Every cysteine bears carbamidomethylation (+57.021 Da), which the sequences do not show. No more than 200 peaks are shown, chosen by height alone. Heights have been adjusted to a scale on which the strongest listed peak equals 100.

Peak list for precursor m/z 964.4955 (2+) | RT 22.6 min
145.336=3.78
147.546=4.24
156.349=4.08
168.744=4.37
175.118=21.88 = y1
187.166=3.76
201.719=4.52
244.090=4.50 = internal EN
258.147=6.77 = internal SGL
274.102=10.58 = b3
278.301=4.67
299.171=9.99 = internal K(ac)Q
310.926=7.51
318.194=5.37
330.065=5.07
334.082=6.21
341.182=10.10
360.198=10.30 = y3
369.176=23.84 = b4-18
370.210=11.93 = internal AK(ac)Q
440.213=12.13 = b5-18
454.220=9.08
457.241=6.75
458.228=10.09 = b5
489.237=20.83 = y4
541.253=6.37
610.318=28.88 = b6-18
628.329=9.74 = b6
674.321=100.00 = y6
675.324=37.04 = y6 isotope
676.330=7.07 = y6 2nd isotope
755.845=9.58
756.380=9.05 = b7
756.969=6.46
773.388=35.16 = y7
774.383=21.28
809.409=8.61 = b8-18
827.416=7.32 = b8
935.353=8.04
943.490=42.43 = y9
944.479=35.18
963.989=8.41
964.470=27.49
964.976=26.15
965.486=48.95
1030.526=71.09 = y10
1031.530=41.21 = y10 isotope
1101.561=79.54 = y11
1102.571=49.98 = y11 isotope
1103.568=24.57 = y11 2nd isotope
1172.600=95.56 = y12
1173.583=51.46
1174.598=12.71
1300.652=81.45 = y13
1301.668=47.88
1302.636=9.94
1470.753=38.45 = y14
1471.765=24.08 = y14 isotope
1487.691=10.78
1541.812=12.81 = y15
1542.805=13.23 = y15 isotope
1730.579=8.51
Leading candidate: ESGLAK(ac)QAASGLVGQENAR
Estimated confidence: very strong
PTMs: acetylation on K6; Molecular formula: C79H134N26O30; Mass error: +0.3 ppm; Explained intensity: 70%; Cleavages seen: 13 of 18; Observed mass: 1926.976 Da; Residues the ladder does not order: E1-G3, G11-L12, G14-Q15, N17-A18

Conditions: The sample is from Homo sapiens. Experimental condition: run type: fraction series; strain: Jurkat; material: cell lysate; extract: ubiquitinated peptides (COFRADIC enrichment); method: Q Exactive. The method of fragmentation was HCD.